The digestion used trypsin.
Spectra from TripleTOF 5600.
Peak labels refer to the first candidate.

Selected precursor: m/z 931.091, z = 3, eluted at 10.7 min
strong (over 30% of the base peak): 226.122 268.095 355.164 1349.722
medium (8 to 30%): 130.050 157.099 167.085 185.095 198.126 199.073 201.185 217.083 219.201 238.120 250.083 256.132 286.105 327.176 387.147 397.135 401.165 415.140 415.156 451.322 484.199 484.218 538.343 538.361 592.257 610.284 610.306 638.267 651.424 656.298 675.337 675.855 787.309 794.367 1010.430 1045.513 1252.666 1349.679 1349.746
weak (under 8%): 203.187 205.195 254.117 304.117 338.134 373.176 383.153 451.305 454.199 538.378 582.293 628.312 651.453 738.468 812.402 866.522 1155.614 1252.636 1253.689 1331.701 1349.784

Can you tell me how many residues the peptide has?
24 residues in total.

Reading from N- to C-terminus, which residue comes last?
Lysine [K].

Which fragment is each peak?
y1 +K(+304.21) (451.32), y2 +S (538.34), y3 +I (651.42), y4 +S (738.47), y5 +Q (866.52), y8 +SSD (1155.61), y9 +P (1252.67), y10 +P (1349.72), b1 +(+42.01)-S (130.05), b2 +S (217.08), b3 +S (304.12), b7 (787.31), y10-H2O (1331.70), b2-H2O (199.07), b3-H2O (286.11), b4-H2O (415.14), int. EPQ (355.16), int. SSEP (401.17), int. PQEPSA (610.28)

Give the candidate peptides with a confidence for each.
#1 (+42.01)-SSSEPQEPSAPSSEPPSSDQSISK(+304.21) - 0.99

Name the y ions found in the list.
y1, y2, y3, y4, y5, y8, y9 and y10.

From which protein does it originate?
aspartate--tRNA ligase (Ahy_A06g030553, A0A445CWQ9), residues 2 to 25; the same sequence is also encoded elsewhere (other genes: 1).

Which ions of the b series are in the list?
b1, b2, b3 and b7.